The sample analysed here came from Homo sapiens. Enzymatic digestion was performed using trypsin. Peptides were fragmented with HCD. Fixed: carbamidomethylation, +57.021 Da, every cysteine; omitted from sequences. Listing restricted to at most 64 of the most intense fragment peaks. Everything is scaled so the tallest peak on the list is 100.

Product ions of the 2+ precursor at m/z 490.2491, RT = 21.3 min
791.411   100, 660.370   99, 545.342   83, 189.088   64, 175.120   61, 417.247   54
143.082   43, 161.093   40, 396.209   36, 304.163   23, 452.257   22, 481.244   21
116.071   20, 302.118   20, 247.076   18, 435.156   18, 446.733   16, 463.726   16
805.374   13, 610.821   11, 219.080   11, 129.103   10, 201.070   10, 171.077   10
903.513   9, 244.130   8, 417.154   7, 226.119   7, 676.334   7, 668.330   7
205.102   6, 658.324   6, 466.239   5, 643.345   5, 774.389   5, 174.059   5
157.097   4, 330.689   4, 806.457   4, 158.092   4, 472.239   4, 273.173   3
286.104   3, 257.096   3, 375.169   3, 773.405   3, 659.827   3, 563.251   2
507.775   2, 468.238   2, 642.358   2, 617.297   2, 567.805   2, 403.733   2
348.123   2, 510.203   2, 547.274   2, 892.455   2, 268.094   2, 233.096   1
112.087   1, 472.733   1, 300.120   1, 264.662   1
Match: STMDKLER (99%)
Mods: none
Elemental formula: C39H70N12O15S
Intensity explained: 78%
Protein match: Phosphatidate phosphatase LPIN3 (LPIN3, Q9BQK8)
Protein's organism: Homo sapiens
Stretches of unproven order: none
Ions assigned:
- 112.087: immonium R-NH3
- 158.092: y1-NH3
- 161.093: a2
- 171.077: b2-H2O
- 175.120: y1
- 189.088: b2
- 205.102: int. TM-CO
- 219.080: int. MD-CO
- 233.096: int. TM
- 244.130: int. DK
- 247.076: int. MD
- 264.662: y4-NH3^2
- 273.173: y4^2
- 302.118: b3-H2O
- 304.163: y2
- 330.689: y5^2
- 348.123: int. TMD
- 375.169: int. MDK
- 396.209: y6^2
- 417.247: y3
- 435.156: b4
- 446.733: y7^2
- 481.244: precursor-H2O^2
- 545.342: y4
- 563.251: b5
- 642.358: y5-H2O
- 643.345: y5-NH3
- 658.324: b6-H2O
- 660.370: y5
- 676.334: b6
- 773.405: y6-H2O
- 774.389: y6-NH3
- 791.411: y6
- 805.374: b7
- 892.455: y7